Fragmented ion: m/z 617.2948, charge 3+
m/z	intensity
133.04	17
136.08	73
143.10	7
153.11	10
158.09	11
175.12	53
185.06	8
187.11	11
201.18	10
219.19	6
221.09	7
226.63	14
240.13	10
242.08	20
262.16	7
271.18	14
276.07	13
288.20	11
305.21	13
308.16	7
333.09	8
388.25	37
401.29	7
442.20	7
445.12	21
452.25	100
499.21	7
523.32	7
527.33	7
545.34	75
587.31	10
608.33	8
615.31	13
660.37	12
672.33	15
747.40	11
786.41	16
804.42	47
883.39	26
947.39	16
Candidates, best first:
1) (itraq8)-M(ox)YGC(cam)DVGSDGSLLR, very high
Modifications: an iTRAQ 8-plex tag on the N-terminus, oxidation on M1 and carbamidomethylation on C4; Monoisotopic mass: 1848.8653 Da; Precursor error: -1.5 ppm; Intensity explained: 76%; Bond coverage: 11 of 13
Fragment ions:
133.04,immonium C(cam)
136.08,immonium Y
158.09,y1-NH3
175.12,y1
221.09,internal-YG
271.18,y2-NH3
276.07,internal-C(cam)D
288.20,y2
305.21,whole tag
333.09,internal-GC(cam)D
401.29,y3
452.25,b1
527.33,y5-H2O
545.34,y5
587.31,a2
608.33,b3-CH4SO
615.31,b2
660.37,y6
672.33,b3
747.40,y7
786.41,y8-H2O
804.42,y8
883.39,b5-CH4SO
947.39,b5

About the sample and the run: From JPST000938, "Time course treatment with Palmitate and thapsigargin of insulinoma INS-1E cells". The sample material stems from Rattus rattus. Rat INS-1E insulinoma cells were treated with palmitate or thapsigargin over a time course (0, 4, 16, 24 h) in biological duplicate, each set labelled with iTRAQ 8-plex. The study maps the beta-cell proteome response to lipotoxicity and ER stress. Sample details: material: INS-1E insulinoma cells; strain: INS-1E. Protein cleavage by trypsin. The spectra come from LTQ Orbitrap Velos, and fragmentation was by HCD.